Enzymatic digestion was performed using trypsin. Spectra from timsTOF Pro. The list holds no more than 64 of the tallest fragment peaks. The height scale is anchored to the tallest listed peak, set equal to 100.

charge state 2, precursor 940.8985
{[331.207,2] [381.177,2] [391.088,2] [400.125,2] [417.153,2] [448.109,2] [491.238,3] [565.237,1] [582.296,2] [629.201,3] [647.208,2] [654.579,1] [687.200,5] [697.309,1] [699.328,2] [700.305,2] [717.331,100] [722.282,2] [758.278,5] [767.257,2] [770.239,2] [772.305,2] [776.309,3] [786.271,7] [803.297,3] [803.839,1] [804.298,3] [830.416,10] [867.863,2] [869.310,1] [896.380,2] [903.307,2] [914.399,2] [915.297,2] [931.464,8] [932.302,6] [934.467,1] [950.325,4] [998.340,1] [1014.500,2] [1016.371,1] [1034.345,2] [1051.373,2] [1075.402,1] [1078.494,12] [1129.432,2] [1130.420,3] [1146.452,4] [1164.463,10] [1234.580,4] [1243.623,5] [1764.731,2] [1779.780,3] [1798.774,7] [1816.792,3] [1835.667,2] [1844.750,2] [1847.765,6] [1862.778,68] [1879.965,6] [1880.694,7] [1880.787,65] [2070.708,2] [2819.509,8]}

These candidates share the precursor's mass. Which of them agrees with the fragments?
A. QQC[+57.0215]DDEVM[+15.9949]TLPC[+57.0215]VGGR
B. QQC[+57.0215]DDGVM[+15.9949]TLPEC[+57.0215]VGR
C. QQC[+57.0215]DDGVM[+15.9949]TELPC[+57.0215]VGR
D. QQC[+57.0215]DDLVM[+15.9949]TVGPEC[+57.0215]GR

B, namely QQC[+57.0215]DDGVM[+15.9949]TLPEC[+57.0215]VGR. Tally of matched b and y ions: 3 for A, 13 for B, 11 for C and 3 for D.

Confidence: 0.99
Marked peaks: 331.207 [y3+] | 391.088 [int C[+57.0215]DD] | 400.125 [b3-NH3+] | 417.153 [b3+] | 448.109 [int C[+57.0215]DDG] | 491.238 [y4+] | 629.201 [b5-H2O+] | 647.208 [b5+] | 687.200 [b6-NH3+] | 699.328 [y6-H2O+] | 700.305 [y6-NH3+] | 717.331 [y6+] | 786.271 [b7-NH3+] | 803.297 [b7+] | 803.839 [y14-H2O++] | 830.416 [y7+] | 867.863 [y15-H2O++] | 931.464 [y8+] | 950.325 [b8+] | 1014.500 [y9-CH4SO+] | 1034.345 [b9-NH3+] | 1051.373 [b9+] | 1078.494 [y9+] | 1146.452 [b10-H2O+] | 1164.463 [b10+] | 1234.580 [y11+] | 1880.787 [parent+]